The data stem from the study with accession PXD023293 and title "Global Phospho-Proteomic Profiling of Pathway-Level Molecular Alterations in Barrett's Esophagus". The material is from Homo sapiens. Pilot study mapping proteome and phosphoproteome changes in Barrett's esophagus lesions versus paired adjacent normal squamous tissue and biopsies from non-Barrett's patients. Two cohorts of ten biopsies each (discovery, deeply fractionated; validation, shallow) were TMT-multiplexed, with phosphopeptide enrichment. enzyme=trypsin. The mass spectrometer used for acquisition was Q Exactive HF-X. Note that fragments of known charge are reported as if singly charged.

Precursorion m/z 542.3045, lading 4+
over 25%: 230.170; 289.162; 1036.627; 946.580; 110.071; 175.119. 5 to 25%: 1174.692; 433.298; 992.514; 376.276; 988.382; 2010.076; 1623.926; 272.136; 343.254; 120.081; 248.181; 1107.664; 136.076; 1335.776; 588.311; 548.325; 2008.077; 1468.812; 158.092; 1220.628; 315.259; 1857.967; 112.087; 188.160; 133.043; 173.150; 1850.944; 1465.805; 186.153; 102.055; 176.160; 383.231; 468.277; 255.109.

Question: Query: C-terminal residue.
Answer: K, lysine.

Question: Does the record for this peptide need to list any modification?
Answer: Yes. Modification list: a TMT 6/10/11-plex tag on the N-terminus, a TMT 6/10/11-plex tag on K3, carbamidomethylation on C8 and a TMT 6/10/11-plex tag on K12.

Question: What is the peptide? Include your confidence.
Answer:
1) (tmt)-IMK(tmt)DLDQC(cam)RDGK(tmt): 99%

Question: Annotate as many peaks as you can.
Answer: {"112.087": "immonium R-NH3", "133.043": "immonium C(cam)", "230.170": "tag ion", "315.259": "a1", "343.254": "b1", "376.276": "y1", "433.298": "y2", "548.325": "y3", "946.580": "b4", "992.514": "y6", "1174.692": "b6", "1220.628": "y8"}

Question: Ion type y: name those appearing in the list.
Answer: y1, y2, y3, y6 and y8.

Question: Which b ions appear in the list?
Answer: b1, b4 and b6.